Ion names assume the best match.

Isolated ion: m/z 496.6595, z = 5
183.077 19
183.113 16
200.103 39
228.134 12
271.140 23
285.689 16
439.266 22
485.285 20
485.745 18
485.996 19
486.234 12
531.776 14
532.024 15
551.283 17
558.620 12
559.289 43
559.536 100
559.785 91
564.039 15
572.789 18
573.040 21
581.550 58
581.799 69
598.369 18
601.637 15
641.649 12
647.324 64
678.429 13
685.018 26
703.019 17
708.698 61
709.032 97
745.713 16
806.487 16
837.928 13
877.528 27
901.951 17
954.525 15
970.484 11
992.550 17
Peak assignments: {"228.13": "b2", "271.14": "internal AQA", "439.27": "y7++", "558.62": "y13+++", "601.64": "y14+++", "647.32": "y15+++", "678.43": "y5", "685.02": "y16+++", "708.70": "y17+++", "709.03": "y17+++ iso1", "806.49": "y6", "877.53": "y7", "901.95": "y14++", "970.48": "y15++", "992.55": "y8"}
Shortlist: {"[Carbamyl]-LAQALHEMREQHDAQVRLYK": "99%"}
Formula: C106H171N35O32S
Theoretical neutral mass: 2478.2550 Da
Bond coverage: 10 of 19
Organism: Homo sapiens

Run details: Sample: Homo sapiens. Sample conditions: strain: U2OS; treatment: hydroxyurea; time: 24 h; extract: His10-SUMO-2 conjugate purification (denaturing). Proteins were proteolysed with trypsin. Ions fragmented via HCD.